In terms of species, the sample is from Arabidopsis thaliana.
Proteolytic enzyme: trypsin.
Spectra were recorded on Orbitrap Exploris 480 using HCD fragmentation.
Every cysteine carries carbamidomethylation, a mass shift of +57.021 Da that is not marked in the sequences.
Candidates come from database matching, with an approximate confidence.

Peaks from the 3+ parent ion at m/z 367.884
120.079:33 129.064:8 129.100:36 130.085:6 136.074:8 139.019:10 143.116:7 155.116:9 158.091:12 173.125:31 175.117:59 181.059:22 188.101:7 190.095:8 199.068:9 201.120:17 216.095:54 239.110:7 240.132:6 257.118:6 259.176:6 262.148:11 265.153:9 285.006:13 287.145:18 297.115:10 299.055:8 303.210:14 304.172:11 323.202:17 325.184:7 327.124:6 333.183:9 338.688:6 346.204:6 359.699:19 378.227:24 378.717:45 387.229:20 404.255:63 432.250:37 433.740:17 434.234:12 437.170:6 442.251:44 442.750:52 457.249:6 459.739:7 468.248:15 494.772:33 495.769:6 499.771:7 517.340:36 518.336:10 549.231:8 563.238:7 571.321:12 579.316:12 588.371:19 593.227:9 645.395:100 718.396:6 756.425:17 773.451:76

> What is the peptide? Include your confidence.
#1 LSQQGAITKR: confident

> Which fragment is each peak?
y1 175.117, y2 303.210, y3 404.255, y4 517.340, y4^2 259.176, y5 588.371, y6 645.395, y6^2 323.202, y7 773.451, y7^2 387.229, y9^2 494.772, b2 201.120, y1-17 158.091, y7-17 756.425, y7-18^2 378.227, y7-17^2 378.717, y8-18^2 442.251, y8-17^2 442.750, a2 173.125, int. GA 129.064, int. SQ-28 188.101, int. SQ 216.095

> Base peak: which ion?
Peak at m/z 645.395, assigned y6: the last 6 residues (GAITKR), charge 1+.

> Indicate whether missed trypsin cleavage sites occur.
Number missed: 1, directly after K9.

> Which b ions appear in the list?
b2.

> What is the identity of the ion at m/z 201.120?
mz=201.120; ion=b2; description=the first 2 residues (LS), charge 1+